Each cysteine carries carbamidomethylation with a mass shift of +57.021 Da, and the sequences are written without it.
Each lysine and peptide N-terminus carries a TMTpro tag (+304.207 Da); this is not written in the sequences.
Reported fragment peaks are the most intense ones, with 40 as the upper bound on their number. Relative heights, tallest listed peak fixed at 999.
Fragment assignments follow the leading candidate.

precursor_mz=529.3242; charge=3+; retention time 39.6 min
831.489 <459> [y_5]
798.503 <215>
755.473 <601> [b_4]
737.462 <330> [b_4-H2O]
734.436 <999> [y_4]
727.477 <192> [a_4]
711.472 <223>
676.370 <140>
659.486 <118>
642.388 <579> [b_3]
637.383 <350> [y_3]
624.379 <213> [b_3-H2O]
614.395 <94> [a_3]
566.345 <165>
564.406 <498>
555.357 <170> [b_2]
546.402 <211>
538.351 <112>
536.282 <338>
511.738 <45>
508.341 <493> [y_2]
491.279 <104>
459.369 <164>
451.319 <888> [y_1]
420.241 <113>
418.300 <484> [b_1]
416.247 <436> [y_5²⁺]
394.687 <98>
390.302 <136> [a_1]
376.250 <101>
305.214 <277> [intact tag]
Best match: IHSLPPEGK
Confidence in the match: 0.99
Not ruled out: none
Calculated monoisotopic mass: 1584.9485 Da
Matched intensity: 72%
Backbone bonds with an ion: 8 of 8
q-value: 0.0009
From protein: Cytochrome c oxidase subunit 8A, mitochondrial (COX8A, P10176)
Neutral mass: 1584.951 Da

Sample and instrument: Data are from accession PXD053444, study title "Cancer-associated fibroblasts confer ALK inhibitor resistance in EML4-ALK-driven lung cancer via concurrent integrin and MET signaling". Species of origin: Homo sapiens. The study asks how cancer-associated fibroblasts make EML4-ALK-driven non-small cell lung cancer cells resistant to ALK kinase inhibitors. Cell-type-specific labelling with amino acid precursors (CTAP) was combined with TMTpro 16-plex expression proteomics to compare cancer cells in monoculture and in coculture with fibroblasts, treated with vehicle (DMSO) or an ALK inhibitor, with 4 replicates each. All runs here are high-pH fractions of one multiplexed pool. Recorded for this sample: run type: fraction series; extract: whole proteome (no phospho-enrichment); tmt channels: vehicle (DMSO) or ALK inhibitor (AL1), monoculture or coculture with fibroblasts, 4 replicates each; fraction: 16. Protein digestion was performed with trypsin. The instrument in this experiment was Q Exactive.